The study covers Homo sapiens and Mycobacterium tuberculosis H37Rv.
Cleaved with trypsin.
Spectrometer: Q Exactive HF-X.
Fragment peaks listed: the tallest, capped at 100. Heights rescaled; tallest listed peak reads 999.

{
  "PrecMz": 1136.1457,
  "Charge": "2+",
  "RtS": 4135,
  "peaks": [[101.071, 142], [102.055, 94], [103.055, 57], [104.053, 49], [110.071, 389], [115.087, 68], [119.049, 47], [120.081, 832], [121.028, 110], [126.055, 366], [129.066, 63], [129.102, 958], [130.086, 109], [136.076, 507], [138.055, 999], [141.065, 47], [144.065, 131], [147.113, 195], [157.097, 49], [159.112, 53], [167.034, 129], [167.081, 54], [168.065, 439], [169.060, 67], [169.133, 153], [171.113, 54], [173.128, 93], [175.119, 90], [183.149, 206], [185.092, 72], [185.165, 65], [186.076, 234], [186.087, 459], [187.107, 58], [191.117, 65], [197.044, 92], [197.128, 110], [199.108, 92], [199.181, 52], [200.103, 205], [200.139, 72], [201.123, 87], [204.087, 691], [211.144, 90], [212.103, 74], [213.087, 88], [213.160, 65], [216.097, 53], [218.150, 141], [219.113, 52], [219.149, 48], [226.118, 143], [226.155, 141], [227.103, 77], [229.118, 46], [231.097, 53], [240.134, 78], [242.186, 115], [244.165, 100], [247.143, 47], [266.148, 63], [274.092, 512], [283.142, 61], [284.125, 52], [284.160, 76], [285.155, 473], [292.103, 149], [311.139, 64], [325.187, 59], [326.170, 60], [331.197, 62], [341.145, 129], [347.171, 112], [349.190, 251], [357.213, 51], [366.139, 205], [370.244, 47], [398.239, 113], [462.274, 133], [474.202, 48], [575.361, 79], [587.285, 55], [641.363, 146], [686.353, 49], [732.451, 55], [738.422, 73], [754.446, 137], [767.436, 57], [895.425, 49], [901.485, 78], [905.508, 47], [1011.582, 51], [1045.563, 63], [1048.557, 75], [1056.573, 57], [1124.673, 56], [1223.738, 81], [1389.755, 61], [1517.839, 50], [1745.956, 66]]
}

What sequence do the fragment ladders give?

The precursor appears at m/z 1136.1457 with charge 2+; its neutral mass is 2270.277 Da.

For the y series, read from the C-terminus and start from water plus a proton (19.018):
y1 147.113: +128.095 = K
y2 218.150: +71.037 = A
y3 349.190: +131.040 = M
y4 462.274: +113.084 = L/I
y5 575.361: +113.087 = L/I
y6 738.422: +163.061 = Y
y7 901.485: +163.063 = Y
y8 1048.557: +147.072 = F
y(n) 1389.755: +341.198 = a gap, left open
y(n) 1517.839: +128.084 = K
y(n) 1745.956: +228.117 = maybe D + L/I, or E + V; order not shown
Interval from the last y ion to the full peptide (MH+): 525.33 = a gap, left open

Beginning at a proton (1.007), read the b ions from the N-terminus:
b2 186.087: +185.080 = maybe A + N, or G + Q; order not shown
b3 285.155: +99.068 = V
b4 398.239: +113.084 = L/I
b6 641.363: +243.124 = maybe D + K, or R + S; order not shown
b7 754.446: +113.083 = L/I
b9 1011.582: +257.136 = maybe A + W, or E + K, or R + T; order not shown
b10 1124.673: +113.091 = L/I
b11 1223.738: +99.065 = V

Across the two ladders, b 398.239 to the complement of y 1745.956: 128.10 = K
Across the two ladders, b 641.363 to the complement of y 1745.956: 115.03 = D
Across the two ladders, b 1011.582 to the complement of y 1389.755: 129.05 = E

Reading, N- to C-terminus: <185.080>VLKDLKELVFYYLLMAK (unresolved stretches are given as masses). Each L may be isoleucine.

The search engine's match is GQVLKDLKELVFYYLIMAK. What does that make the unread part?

- GQ: calculated 185.080, observed 185.080
The whole peptide comes to 2270.275 Da, against 2270.277 measured.

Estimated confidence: 99%
What each peak is: 101.071 -> imm Q | 102.055 -> imm E | 104.053 -> imm M | 120.081 -> imm F | 129.102 -> y1-H2O+ | 130.086 -> y1-NH3+ | 136.076 -> imm Y | 147.113 -> y1+ | 169.060 -> b2-NH3+ | 186.087 -> b2+ | 200.139 -> y2-H2O+ | 201.123 -> y2-NH3+ | 218.150 -> y2+ | 285.155 -> b3+ | 349.190 -> y3+ | 357.213 -> int(LKD) | 370.244 -> a4+ | 398.239 -> b4+ | 462.274 -> y4+ | 474.202 -> int(FYY) | 575.361 -> y5+ | 587.285 -> int(FYYL) | 641.363 -> b6+ | 738.422 -> y6+ | 754.446 -> b7+ | 767.436 -> b13++ | 901.485 -> y7+ | 905.508 -> b15++ | 1011.582 -> b9+ | 1048.557 -> y8+ | 1124.673 -> b10+ | 1223.738 -> b11+ | 1389.755 -> y11+ | 1517.839 -> y12+ | 1745.956 -> y14+